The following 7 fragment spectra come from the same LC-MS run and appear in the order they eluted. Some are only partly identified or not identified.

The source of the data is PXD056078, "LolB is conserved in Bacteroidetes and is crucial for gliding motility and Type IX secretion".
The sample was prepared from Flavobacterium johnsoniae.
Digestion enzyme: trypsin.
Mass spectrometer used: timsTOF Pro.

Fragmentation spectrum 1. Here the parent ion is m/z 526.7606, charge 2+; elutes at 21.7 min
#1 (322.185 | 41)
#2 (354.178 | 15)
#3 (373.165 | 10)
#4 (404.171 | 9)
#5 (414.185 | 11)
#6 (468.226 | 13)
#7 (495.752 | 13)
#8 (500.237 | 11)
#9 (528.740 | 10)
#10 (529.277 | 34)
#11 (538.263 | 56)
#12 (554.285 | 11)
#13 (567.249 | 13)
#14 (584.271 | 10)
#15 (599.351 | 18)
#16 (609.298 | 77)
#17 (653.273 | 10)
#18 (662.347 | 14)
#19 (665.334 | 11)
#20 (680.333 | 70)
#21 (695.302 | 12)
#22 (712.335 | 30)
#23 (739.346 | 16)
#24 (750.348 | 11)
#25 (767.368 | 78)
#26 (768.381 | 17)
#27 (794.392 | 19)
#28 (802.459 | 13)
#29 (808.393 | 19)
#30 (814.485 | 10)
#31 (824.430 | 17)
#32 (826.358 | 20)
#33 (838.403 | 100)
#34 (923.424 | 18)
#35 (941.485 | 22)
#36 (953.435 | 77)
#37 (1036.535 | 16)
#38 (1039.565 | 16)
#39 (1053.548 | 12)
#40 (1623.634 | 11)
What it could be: {"VDASAATDFR": "90%"}
Neutral mass: 1051.507 Da
Matched peaks:
y8	838.403
y7	767.368
y9	953.435
y5	609.298
y6	680.333
y4	538.263
y2	322.185
y7-NH3	750.348
b4	373.165

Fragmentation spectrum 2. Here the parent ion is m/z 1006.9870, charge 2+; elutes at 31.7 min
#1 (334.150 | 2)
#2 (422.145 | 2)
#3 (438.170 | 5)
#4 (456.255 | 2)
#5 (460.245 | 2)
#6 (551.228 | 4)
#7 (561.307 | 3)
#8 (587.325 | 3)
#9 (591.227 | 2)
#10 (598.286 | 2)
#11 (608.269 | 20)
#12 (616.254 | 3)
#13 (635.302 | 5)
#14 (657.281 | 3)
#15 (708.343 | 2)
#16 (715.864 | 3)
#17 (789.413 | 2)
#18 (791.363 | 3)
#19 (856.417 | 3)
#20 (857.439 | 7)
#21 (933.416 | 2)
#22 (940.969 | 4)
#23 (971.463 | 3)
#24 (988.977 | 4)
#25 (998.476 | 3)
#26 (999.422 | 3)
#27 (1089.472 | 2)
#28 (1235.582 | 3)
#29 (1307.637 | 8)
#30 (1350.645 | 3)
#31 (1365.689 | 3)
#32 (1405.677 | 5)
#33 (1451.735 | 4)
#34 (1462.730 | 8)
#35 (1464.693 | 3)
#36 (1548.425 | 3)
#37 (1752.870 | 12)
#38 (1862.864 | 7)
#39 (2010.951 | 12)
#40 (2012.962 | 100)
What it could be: {"ITSC[+57.0215]TSGTLKGEAVGLSSMN": "90%"}
Neutral mass: 2011.959 Da
Matched peaks:
y6	608.269
b15	1462.730
b19-H2O	1862.864
b14	1405.677
y4	438.170
b19++	940.969
b12	1235.582
p-NH3++	998.476
y17++	856.417

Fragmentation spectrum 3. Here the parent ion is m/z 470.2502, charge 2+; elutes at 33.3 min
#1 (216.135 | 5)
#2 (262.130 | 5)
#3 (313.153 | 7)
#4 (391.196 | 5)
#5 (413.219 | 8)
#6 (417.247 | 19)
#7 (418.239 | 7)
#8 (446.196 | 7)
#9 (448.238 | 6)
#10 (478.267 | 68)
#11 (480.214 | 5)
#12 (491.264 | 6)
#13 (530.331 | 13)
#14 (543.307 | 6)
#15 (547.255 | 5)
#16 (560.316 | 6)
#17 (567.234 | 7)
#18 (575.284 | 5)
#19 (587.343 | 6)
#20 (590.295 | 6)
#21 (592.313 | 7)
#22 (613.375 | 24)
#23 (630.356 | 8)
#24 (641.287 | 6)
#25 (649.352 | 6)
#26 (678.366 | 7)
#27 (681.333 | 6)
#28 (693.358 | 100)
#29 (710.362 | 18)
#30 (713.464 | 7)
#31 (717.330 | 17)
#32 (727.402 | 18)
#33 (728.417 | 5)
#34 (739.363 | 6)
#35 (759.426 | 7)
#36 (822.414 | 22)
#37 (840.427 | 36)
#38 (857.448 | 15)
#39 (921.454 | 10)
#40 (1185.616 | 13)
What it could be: {"VFTNPFSK": "99%"}
Neutral mass: 938.486 Da
Matched peaks:
y6	693.358
y4	478.267
y7	840.427
y7-H2O	822.414
y5	592.313
int TNP	313.153
y5-NH3	575.284
y2-H2O	216.135

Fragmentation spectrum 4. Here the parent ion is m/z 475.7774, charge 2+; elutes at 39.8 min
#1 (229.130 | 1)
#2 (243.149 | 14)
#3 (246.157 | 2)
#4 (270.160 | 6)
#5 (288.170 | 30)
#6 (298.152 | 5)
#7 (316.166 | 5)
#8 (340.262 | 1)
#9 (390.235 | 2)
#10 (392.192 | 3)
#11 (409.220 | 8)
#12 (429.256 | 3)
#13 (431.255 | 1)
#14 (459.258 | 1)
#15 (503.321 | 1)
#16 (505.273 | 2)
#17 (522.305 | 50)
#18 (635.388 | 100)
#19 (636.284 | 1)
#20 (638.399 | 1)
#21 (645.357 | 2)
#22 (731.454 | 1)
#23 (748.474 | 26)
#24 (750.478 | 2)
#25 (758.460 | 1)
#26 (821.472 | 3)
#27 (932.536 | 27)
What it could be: {"MLALYIAR": "30%", "MLAYLIAR": "25%", "another sequence or form": "45%"}
Neutral mass: 949.540 Da
Matched peaks (top candidate):
y5	635.388
y4	522.305
a3	288.170
b3	316.166
b4	429.256
y4-NH3	505.273
y2	246.157
y2-NH3	229.130

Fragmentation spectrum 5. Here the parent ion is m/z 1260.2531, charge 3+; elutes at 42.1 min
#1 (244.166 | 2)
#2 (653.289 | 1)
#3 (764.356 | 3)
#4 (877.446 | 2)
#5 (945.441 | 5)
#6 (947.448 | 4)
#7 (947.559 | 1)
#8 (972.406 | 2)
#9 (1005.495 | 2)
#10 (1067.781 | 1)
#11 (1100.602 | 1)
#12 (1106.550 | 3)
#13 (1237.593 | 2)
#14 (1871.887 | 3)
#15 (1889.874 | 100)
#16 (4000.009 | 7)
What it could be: {"ELSITFSASTPSM[+15.9949]GTYSLDLFNMNGTYAFTPAATR": "45%", "ELSITFSASTPSMGTYSLDLFNM[+15.9949]NGTYAFTPAATR": "15%", "another sequence or form": "40%"}
Neutral mass: 3777.737 Da
Matched peaks (top candidate):
b18	1889.874
y17++	945.441
b18-H2O	1871.887

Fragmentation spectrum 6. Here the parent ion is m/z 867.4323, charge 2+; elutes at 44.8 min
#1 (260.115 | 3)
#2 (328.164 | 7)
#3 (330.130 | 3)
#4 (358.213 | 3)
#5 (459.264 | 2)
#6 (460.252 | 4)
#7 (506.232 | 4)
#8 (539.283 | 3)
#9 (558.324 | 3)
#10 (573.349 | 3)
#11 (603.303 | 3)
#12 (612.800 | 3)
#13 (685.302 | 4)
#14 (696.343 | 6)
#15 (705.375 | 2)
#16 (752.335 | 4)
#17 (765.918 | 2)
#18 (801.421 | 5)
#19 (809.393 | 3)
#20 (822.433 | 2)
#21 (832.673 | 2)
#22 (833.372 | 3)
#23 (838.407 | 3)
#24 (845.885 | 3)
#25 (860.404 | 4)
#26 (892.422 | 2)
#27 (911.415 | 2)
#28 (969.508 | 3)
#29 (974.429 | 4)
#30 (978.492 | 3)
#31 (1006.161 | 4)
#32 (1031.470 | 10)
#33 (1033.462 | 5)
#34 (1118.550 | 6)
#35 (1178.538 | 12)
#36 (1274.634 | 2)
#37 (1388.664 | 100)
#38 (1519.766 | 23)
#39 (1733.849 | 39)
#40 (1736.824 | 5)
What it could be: {"ITMPIFGNGDIDSPEK": "90%"}
Neutral mass: 1732.850 Da
Matched peaks:
y13	1388.664
p	1733.849
y11	1178.538
y10	1031.470
b3-H2O	328.164
y9	974.429
y8	860.404
int PIF	358.213
b12	1274.634

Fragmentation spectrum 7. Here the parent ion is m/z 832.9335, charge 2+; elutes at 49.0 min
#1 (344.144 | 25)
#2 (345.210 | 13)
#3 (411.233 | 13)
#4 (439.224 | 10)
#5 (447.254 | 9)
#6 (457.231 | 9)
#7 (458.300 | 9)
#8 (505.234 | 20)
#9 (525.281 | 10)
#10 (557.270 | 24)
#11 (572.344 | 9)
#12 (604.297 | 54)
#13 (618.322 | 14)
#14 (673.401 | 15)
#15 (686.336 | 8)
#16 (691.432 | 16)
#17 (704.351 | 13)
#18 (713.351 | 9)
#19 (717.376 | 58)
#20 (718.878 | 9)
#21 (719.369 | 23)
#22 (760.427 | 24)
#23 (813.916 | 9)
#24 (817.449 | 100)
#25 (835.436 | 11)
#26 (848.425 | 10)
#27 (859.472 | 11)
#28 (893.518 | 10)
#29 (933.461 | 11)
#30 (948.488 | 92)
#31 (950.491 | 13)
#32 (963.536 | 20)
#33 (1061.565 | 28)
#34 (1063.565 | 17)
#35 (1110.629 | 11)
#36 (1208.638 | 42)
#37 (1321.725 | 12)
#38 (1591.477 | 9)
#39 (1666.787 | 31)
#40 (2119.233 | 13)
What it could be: {"EVDLFLMGSTNLPTK": "99%"}
Neutral mass: 1663.852 Da
Matched peaks:
y8	817.449
y9	948.488
b6	717.376
b5	604.297
y11	1208.638
y10	1061.565
b3	344.144
y7	760.427
y6	673.401
y3	345.210
y12	1321.725
b4-H2O	439.224
b7	848.425
b4	457.231
y13++	718.878
y5	572.344
y4	458.300